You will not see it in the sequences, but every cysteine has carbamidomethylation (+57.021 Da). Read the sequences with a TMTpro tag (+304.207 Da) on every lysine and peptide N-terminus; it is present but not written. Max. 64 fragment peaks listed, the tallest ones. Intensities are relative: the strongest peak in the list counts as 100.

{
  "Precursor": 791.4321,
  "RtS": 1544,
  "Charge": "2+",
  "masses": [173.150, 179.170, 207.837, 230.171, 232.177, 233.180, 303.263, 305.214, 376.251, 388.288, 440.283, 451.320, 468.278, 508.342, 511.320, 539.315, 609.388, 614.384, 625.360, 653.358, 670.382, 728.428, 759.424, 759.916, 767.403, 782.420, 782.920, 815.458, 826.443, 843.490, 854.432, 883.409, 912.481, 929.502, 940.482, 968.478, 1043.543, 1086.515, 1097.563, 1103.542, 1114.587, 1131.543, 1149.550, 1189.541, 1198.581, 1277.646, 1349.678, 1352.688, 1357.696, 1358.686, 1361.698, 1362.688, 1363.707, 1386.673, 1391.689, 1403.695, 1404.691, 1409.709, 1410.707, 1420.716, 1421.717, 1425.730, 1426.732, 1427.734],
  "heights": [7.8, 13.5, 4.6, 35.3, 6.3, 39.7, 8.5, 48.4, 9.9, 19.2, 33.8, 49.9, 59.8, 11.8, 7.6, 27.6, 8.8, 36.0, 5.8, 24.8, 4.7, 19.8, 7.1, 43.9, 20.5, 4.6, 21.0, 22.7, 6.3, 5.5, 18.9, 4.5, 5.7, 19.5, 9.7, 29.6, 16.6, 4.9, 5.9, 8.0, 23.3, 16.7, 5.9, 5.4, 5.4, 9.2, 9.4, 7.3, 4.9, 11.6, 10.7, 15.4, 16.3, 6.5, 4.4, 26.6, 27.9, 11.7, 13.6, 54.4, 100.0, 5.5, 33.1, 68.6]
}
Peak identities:
ion	m/z
y1 +K	451.32
y2 +Y	614.38
y3 +N	728.43
y4 +S	815.46
y5 +N	929.50
y6 +N	1043.54
y7 +A	1114.59
b1 +Y	468.28
b2 +A	539.32
b3 +N	653.36
b4 +N	767.40
b5 +S	854.43
b6 +N	968.48
b7 +Y	1131.54
y5-NH3	912.48
y7-NH3	1097.56
a1	440.28
a2	511.32
a3	625.36
a5	826.44
a6	940.48
a7	1103.54
parent-H2O^2+	782.42
parent-NH3^2+	782.92
intact tag	305.21
Peptide: YANNSNYK - very high, 99%
Modified residues: only the fixed ones; Formula: C58[13C]14H110N14[15N]4O21; Measured neutral mass: 1580.850 Da; Residues the ladder does not order: none

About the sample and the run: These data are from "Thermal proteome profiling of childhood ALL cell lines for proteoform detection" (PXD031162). Sample organism: Homo sapiens. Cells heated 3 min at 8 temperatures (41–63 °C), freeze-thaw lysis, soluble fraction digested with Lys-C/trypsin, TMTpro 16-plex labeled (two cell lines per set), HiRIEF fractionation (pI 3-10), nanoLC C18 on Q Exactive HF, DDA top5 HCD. Sample details: material: cells; health: childhood B cell precursor acute lymphoblastic leukemia; extract: soluble protein after heat treatment; fraction: 56. The proteins underwent trypsin digestion. Setup: Q Exactive HF, HCD.